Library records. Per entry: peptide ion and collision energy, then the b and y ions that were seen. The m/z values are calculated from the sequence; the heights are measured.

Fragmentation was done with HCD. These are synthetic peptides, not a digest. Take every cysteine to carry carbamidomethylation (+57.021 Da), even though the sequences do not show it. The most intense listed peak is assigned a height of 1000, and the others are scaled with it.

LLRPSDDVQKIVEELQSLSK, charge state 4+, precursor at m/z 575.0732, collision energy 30
(147.11; 201) y1,
(227.18; 150) b2,
(234.14; 454) y2,
(281.66; 80) y5(2+),
(338.21; 106) y6(2+),
(341.70; 46) b6(2+),
(347.23; 159) y3,
(383.28; 194) b3,
(399.21; 126) b7(2+),
(434.26; 881) y4,
(448.75; 48) b8(2+),
(512.77; 53) b9(2+),
(562.32; 1000) y5,
(576.82; 146) b10(2+),
(633.36; 475) b11(2+),
(637.37; 66) y11(2+),
(675.40; 441) y6,
(682.39; 210) b6,
(682.90; 301) b12(2+),
(691.04; 165) y18(3+),
(701.40; 93) y12(2+),
(717.73; 32) b19(3+),
(728.73; 248) y19(3+),
(747.42; 439) b13(2+),
(750.94; 47) y13(2+),
(797.42; 629) b7,
(804.45; 263) y7,
(811.94; 696) b14(2+),
(868.48; 158) b15(2+),
(896.48; 232) b8,
(933.49; 118) y8,
(1024.54; 423) b9,
(1032.56; 144) y9,
(1032.57; 144) b18(2+),
(1145.64; 89) y10

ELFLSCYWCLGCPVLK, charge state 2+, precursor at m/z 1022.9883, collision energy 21
(147.11; 246) y1,
(243.13; 64) b2,
(260.20; 281) y2,
(390.20; 560) b3,
(456.32; 1000) y4,
(503.29; 248) b4,
(590.32; 172) b5,
(616.35; 364) y5,
(673.37; 967) y6,
(750.35; 141) b6,
(771.85; 121) y12(2+),
(786.45; 333) y7,
(828.39; 396) y13(2+),
(901.92; 538) y14(2+),
(913.41; 246) b7,
(946.48; 832) y8,
(1099.49; 248) b8,
(1132.56; 769) y9,
(1259.52; 164) b9,
(1295.63; 308) y10,
(1372.61; 182) b10,
(1429.63; 83) b11,
(1455.66; 377) y11,
(1542.69; 419) y12,
(1589.66; 78) b12

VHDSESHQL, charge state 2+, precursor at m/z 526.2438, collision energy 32
(237.13; 1000) b2,
(260.16; 277) y2,
(352.16; 228) b3,
(396.67; 167) b7(2+),
(397.22; 147) y3,
(460.70; 130) b8(2+),
(476.71; 901) y8(2+),
(484.25; 142) y4,
(815.35; 890) y7

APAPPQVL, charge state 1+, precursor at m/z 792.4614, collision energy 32
(132.10; 19) y1,
(169.10; 77) b2,
(231.17; 3) y2,
(240.13; 33) b3,
(337.19; 70) b4,
(359.23; 10) y3,
(434.24; 9) b5,
(456.28; 132) y4,
(553.33; 1000) y5,
(562.30; 39) b6,
(624.37; 19) y6,
(661.37; 52) b7,
(721.42; 11) y7

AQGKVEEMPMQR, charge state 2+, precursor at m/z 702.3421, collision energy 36
(175.12; 529) y1,
(200.10; 248) b2,
(484.29; 88) b5,
(531.27; 415) y4,
(662.31; 483) y5,
(791.35; 381) y6,
(920.40; 921) y7,
(1019.46; 1000) y8,
(1204.58; 430) y10

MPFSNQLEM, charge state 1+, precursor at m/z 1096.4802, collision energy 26
(229.10; 26) b2,
(376.17; 150) b3,
(463.20; 89) b4,
(520.24; 54) y4,
(577.24; 328) b5,
(634.29; 49) y5,
(705.30; 868) b6,
(721.32; 76) y6,
(818.39; 876) b7,
(868.39; 73) y7,
(947.43; 1000) b8,
(965.44; 364) y8

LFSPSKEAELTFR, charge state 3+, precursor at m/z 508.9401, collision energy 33
(175.12; 90) y1,
(212.12; 11) y3(2+),
(261.16; 338) b2,
(268.66; 10) y4(2+),
(322.19; 78) y2,
(348.19; 61) b3,
(423.24; 248) y3,
(497.27; 191) y8(2+),
(532.28; 28) b5,
(536.32; 235) y4,
(540.79; 164) y9(2+),
(589.31; 687) y10(2+),
(632.83; 1000) y11(2+),
(665.36; 176) y5,
(706.36; 144) y12(2+),
(736.40; 391) y6,
(860.45; 10) b8,
(865.44; 520) y7,
(989.49; 17) b9,
(993.54; 172) y8,
(1080.57; 241) y9,
(1177.62; 44) y10

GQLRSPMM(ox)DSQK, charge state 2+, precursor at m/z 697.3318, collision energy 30
(147.11; 643) y1,
(186.09; 422) b2,
(275.17; 130) y2,
(362.20; 1000) y3,
(455.27; 381) b4,
(459.22; 151) b8(2+),
(477.23; 156) y4,
(542.30; 150) b5,
(560.25; 389) b10(2+),
(770.40; 443) b7,
(852.36; 159) y7,
(917.43; 181) b8,
(1032.46; 966) b9,
(1119.49; 543) b10,
(1247.55; 477) b11

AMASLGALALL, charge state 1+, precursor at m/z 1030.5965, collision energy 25
(132.10; 9) y1,
(203.08; 19) b2,
(245.19; 53) y2,
(274.12; 19) b3,
(316.22; 14) y3,
(361.15; 41) b4,
(474.24; 69) b5,
(531.26; 115) b6,
(557.37; 45) y6,
(602.30; 463) b7,
(715.38; 667) b8,
(757.48; 25) y8,
(786.42; 1000) b9,
(899.50; 487) b10